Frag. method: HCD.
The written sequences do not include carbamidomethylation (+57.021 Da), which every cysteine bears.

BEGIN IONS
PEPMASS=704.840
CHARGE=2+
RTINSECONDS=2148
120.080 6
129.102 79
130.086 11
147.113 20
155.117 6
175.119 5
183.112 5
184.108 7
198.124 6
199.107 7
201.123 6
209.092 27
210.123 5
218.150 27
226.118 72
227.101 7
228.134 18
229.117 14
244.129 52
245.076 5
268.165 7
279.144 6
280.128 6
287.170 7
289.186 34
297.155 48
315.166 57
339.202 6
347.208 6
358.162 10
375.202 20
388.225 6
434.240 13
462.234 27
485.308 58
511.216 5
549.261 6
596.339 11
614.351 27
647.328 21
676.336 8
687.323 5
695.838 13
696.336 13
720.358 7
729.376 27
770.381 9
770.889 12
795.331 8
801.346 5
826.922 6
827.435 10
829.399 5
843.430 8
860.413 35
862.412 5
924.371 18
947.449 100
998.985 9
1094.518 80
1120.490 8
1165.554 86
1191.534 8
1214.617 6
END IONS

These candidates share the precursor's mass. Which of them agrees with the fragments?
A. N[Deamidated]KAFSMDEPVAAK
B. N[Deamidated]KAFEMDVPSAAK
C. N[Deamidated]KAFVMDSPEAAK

Answer: A

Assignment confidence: 99%
Fragment assignments:
- 120.08: imm F
- 129.10: y1-H2O
- 130.09: y1-NH3
- 147.11: y1
- 201.12: y2-NH3
- 218.15: y2
- 226.12: b2-H2O
- 227.10: b2-NH3
- 244.13: b2
- 245.08: internal-DE
- 268.17: internal-PVA
- 287.17: a3
- 289.19: y3
- 297.16: b3-H2O
- 315.17: b3
- 339.20: internal-PVAA
- 347.21: internal-KAF
- 434.24: a4
- 462.23: b4
- 485.31: y5
- 511.22: b9^2+
- 549.26: b5
- 596.34: y6-H2O
- 614.35: y6
- 647.33: y12^2+
- 695.84: precursor-H2O^2+
- 696.34: precursor-H2O^2+ 13C
- 729.38: y7
- 795.33: b7
- 860.41: y8
- 924.37: b8
- 947.45: y9
- 1094.52: y10
- 1120.49: b10
- 1165.55: y11
- 1191.53: b11